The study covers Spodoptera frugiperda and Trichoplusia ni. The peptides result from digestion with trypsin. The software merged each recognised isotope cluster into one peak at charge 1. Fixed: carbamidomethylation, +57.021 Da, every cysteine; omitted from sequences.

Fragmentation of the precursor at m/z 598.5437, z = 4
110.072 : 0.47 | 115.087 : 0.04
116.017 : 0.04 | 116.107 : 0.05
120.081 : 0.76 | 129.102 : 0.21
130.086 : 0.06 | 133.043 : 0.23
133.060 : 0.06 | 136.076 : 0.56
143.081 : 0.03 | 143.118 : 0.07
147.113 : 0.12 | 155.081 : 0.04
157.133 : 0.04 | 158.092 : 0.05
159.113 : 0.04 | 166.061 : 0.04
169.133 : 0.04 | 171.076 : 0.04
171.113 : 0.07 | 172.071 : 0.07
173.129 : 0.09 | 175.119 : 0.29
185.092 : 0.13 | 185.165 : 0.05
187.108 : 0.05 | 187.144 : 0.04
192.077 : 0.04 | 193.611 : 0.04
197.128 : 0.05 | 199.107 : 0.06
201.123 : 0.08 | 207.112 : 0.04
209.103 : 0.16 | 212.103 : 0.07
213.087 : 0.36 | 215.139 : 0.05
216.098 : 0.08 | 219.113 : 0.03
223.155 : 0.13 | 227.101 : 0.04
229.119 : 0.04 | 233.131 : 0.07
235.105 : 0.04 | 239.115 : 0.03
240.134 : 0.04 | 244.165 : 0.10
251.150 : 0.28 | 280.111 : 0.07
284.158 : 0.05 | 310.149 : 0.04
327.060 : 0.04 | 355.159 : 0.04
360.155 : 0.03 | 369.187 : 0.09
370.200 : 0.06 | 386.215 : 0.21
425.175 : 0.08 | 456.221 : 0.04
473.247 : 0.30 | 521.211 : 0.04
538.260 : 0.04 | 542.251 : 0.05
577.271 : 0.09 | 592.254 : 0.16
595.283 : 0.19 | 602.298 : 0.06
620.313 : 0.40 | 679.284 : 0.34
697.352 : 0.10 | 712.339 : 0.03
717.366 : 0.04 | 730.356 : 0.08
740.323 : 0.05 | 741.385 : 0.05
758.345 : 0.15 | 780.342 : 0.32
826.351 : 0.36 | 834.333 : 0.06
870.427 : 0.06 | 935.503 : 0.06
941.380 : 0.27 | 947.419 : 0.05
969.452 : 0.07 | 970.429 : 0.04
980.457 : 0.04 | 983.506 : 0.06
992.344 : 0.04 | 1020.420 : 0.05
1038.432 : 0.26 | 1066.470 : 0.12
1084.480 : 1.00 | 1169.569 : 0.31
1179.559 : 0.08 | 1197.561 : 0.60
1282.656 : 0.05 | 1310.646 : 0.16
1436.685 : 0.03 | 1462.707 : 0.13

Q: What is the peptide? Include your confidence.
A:
1. HLHTLDHN[Deamidated]DIITSLCFSPNR, probability 98%

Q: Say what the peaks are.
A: Imm-H at 110.072, Imm-F at 120.081, Imm-C(cam) at 133.043, y1-NH3 at 158.092, int SL-CO at 173.129, y1 at 175.119, int SP at 185.092, int TL-CO at 187.144, y3++ at 193.611, int TL-H2O at 197.128, int SL at 201.123, int PN at 212.103, int TL at 215.139, a2 at 223.155, int LD at 229.119, int HT at 239.115, b2 at 251.150, y3-NH3 at 369.187, b3-H2O at 370.200, y3 at 386.215, y4-NH3 at 456.221, y4 at 473.247, y5-H2O at 602.298, y5 at 620.313, b12-H2O++ at 697.352, b6 at 717.366, y6 at 780.342, b8 at 969.452, y8 at 980.457, b9-H2O at 1066.470, b9 at 1084.480, a10 at 1169.569, b10-H2O at 1179.559, b10 at 1197.561, a11 at 1282.656, b11 at 1310.646